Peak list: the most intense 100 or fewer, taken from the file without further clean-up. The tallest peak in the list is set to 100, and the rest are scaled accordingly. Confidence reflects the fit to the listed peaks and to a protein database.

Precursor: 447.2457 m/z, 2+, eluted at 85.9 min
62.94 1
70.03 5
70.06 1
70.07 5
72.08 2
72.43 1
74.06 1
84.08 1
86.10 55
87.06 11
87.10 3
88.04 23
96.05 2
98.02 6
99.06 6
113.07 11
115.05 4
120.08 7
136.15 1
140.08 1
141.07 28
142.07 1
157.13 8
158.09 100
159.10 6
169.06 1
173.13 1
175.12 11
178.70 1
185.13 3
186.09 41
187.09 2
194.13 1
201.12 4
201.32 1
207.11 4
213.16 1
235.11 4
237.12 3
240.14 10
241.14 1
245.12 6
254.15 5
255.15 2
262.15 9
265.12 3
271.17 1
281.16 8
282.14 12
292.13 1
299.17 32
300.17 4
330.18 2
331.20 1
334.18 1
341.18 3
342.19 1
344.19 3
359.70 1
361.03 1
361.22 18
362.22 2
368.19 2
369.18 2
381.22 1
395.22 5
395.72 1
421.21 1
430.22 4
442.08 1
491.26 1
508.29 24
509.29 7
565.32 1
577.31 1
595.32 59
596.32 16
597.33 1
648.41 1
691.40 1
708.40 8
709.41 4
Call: NALSFVSR - high, 99%
Mods: none
Formula: C39H64N12O12
Calculated monoisotopic mass: 892.4767 Da
Share of listed intensity explained: 77%
Backbone bonds with an ion: 6 of 7
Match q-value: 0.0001
Observed mass: 892.477 Da
Identified fragments:
72.08 immonium V
86.10 immonium L/I
87.06 a1
87.10 immonium L/I M+1
120.08 immonium F
157.13 int. AL-CO
158.09 a2
159.10 a2 M+1
169.06 b2-NH3
173.13 int. LS-CO
175.12 y1
185.13 int. AL
186.09 b2
187.09 b2 M+1
201.12 int. LS
207.11 int. SF-CO
235.11 int. SF
245.12 y2-NH3
262.15 y2
271.17 a3
281.16 b3-H2O
282.14 b3-NH3
299.17 b3
300.17 b3 M+1
334.18 int. SFV
344.19 y3-NH3
361.22 y3
362.22 y3 M+1
368.19 b4-H2O
369.18 b4-NH3
381.22 y7-H2O++
421.21 int. SFVS
491.26 y4-NH3
508.29 y4
509.29 y4 M+1
577.31 y5-H2O
595.32 y5
596.32 y5 M+1
597.33 y5 M+2
708.40 y6
709.41 y6 M+1

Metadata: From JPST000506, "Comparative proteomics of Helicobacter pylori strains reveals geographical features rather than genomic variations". Conditions of this sample: organism: Helicobacter pylori. The digesting enzyme was trypsin.